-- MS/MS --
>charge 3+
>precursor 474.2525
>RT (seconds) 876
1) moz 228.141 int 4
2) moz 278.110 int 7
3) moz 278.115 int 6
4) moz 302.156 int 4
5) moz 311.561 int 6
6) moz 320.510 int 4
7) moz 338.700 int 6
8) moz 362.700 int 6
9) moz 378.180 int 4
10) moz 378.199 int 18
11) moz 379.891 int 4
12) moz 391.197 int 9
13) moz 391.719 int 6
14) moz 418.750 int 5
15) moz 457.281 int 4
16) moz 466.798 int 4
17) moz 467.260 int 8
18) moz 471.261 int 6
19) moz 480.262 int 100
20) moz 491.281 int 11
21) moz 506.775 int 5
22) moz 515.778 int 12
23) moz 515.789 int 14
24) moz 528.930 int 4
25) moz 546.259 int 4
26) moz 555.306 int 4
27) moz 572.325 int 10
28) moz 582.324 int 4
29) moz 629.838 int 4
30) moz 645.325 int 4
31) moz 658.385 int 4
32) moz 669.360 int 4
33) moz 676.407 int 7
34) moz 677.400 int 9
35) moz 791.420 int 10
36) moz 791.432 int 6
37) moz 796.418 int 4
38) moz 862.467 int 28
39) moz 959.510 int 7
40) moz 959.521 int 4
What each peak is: 480.26 -> y10^2, 862.47 -> y9, 378.20 -> y4, 515.78 -> y11^2, 491.28 -> y5, 791.42 -> y8, 572.33 -> y12^2, 391.20 -> b3, 676.41 -> y7, 338.70 -> y7^2, 471.26 -> y10-18^2, 278.12 -> b2, 506.78 -> y11-18^2, 658.39 -> y7-18, 959.52 -> y10, 582.32 -> internal-PADGKL
Assignment: YNLAPADGKLSGSK [very strong, 99%]
Formula: C62H101N17O21
Monoisotopic mass: 1419.7358 Da
Precursor mass error: -0.1 ppm
Intensity explained: 65%
Bond coverage: 8 of 13
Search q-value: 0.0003
From protein: EH domain-containing protein 2 (Ehd2, Q8BH64)
Protein's organism: Mus musculus
Residues the ladder does not order: Y1-N2, G8-K9, S11-K14

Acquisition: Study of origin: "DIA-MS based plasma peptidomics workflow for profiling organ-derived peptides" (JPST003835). The sample under study is from Mus musculus. Endogenous peptide extraction from mouse plasma (6 µL equivalent) and organs (400 µg equivalent); timsTOF HT LC-MS with DDA and DIA acquisition; some liver DDA runs compare precursor charge ranges 1-5 and 2-5. Experimental condition: material: muscle; extract: endogenous peptide extract. Enzyme: none (no digestion step). The mass spectrometer was timsTOF HT.